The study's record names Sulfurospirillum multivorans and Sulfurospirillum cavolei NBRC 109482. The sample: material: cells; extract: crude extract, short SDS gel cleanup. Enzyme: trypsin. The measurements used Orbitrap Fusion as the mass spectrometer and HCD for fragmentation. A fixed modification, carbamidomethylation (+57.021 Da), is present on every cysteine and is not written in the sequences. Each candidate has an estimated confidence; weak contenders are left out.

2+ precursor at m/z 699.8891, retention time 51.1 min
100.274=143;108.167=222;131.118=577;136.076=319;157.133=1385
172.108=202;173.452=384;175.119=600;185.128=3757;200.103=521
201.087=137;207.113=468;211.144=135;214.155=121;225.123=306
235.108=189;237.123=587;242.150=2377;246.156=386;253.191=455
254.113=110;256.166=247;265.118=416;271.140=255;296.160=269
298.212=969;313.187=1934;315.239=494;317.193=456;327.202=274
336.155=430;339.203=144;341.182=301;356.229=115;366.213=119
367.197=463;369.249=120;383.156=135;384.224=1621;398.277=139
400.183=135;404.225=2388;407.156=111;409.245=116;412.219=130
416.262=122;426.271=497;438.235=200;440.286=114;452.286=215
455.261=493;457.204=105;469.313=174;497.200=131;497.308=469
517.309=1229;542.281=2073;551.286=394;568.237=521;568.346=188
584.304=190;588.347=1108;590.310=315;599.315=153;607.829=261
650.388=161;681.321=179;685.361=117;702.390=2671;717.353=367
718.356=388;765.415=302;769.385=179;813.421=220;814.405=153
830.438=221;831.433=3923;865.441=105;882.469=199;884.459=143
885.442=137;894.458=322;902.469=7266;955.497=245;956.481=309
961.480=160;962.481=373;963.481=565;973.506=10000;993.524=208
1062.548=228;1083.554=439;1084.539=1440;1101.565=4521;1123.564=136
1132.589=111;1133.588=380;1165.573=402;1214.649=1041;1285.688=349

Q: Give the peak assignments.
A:
157.13 a(2)
172.11 internal-QA-CO
175.12 y(1)
185.13 b(2)
200.10 internal-QA
201.09 internal-AE
214.16 internal-IQ-CO
242.15 internal-IQ
246.16 y(2)
271.14 internal-QAA
298.21 b(3)
313.19 internal-AIQ
317.19 y(3)
384.22 internal-AIQA
398.28 a(4)
400.18 internal-QAAE
404.23 y(4)
409.25 b(4)-NH3
426.27 b(4)
469.31 a(5)
497.31 b(5)
517.31 y(5)
542.28 y(11)-H2O++
551.29 y(11)++
568.35 b(6)
588.35 y(6)
599.32 y(12)-NH3++
607.83 y(12)++
685.36 y(7)-NH3
702.39 y(7)
813.42 y(8)-H2O
814.41 y(8)-NH3
831.43 y(8)
865.44 b(9)-NH3
882.47 b(9)
884.46 y(9)-H2O
885.44 y(9)-NH3
902.47 y(9)
955.50 y(10)-H2O
956.48 y(10)-NH3
973.51 y(10)
1083.55 y(11)-H2O
1084.54 y(11)-NH3
1101.57 y(11)
1214.65 y(12)
1285.69 y(13)

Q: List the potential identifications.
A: {"IAIQAAENAISAAR": 0.99}
Probable co-eluting peptide: TYAVMIGEDIQR, 2+, precursor 698.35. Ions: b(2) 265.12, b(3) 336.16, y(3) 416.26, y(6) 717.35, y(7) 830.44, y(8) 961.48